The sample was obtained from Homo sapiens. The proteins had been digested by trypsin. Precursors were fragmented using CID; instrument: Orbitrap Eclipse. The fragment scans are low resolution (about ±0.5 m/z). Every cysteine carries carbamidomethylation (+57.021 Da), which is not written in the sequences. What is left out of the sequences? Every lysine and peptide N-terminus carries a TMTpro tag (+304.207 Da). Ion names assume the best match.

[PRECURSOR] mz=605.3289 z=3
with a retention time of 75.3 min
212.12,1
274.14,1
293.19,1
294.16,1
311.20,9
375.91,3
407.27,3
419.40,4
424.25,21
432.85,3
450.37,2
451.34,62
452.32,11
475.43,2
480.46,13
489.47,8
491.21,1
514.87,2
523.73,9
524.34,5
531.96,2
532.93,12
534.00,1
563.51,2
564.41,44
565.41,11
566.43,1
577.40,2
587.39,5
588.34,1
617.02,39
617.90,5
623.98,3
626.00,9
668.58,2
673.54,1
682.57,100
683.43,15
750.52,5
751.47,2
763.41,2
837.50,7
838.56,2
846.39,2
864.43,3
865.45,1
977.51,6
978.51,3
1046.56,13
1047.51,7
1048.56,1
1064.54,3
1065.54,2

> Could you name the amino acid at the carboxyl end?
R = arginine.

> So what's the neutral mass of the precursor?
Take the m/z, subtract 1.00728, multiply what remains by 3, and you get 1812.965 Da.

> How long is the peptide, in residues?
The peptide has 14 residues.

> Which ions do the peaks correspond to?
451.34 (y3); 452.32 (y3+i); 523.73 (b8-H2O^2 or y9-H2O^2); 532.93 (y9^2 or b8^2); 564.41 (y4); 565.41 (y4+i); 617.02 (b10-H2O^2); 626.00 (b10^2); 682.57 (b11^2); 1046.56 (b8-H2O or y9-H2O)

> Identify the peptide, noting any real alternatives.
SSSPSRSAADIYIR
ID confidence: fairly high

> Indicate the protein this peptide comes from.
Isoform 2 of 3'-5' exoribonuclease HELZ2 (HELZ2, Q9BYK8-2), residues 2 to 15.

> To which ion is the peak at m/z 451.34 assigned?
m/z 451.34 = y3; the last 3 residues (YIR), charge 1+.

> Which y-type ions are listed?
y3 and y4.

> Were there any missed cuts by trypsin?
Missed sites: 1, after R6.